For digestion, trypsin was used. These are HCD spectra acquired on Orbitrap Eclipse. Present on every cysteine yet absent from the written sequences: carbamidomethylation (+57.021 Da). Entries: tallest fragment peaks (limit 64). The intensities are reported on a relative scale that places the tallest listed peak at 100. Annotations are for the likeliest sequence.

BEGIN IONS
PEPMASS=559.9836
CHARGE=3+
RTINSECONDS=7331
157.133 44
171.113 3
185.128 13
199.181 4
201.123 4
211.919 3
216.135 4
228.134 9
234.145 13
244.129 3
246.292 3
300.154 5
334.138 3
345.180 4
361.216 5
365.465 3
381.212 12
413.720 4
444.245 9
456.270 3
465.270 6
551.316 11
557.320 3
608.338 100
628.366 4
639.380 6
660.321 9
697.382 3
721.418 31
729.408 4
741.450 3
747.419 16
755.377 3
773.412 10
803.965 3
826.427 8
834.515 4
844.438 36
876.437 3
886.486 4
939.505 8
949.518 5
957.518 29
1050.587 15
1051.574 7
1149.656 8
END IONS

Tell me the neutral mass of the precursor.
1676.929 Da, i.e. (m/z − 1.00728) × 3.

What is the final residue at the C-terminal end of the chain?
It is lysine (K).

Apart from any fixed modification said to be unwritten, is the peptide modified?
No, nothing to report.

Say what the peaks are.
y2 +SK 234.145, y3 +F 381.212, y5 +GL 551.316, y6 +G 608.338, y7 +L 721.418, y7++ 361.216, y8 +L 834.515, y9 +D 949.518, y10 +T 1050.587, y11 +V 1149.656, y12++ +K 639.380, y14++ +TD 747.419, y15++ +L 803.965, b2 +AL 185.128, b6 628.366, b7 +T 729.408, b8 +D 844.438, b9 +L 957.518, y2-H2O 216.135, b8-H2O 826.427, b8-H2O++ 413.720, b9-H2O 939.505, a2 157.133, int. LG 171.113, int. VT 201.123, int. LGG 228.134, int. DK 244.129, int. TDKV 444.245

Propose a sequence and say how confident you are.
ALTDKVTDLLGGLFSK
Conf.: very high, 99%
Other candidates: none in contention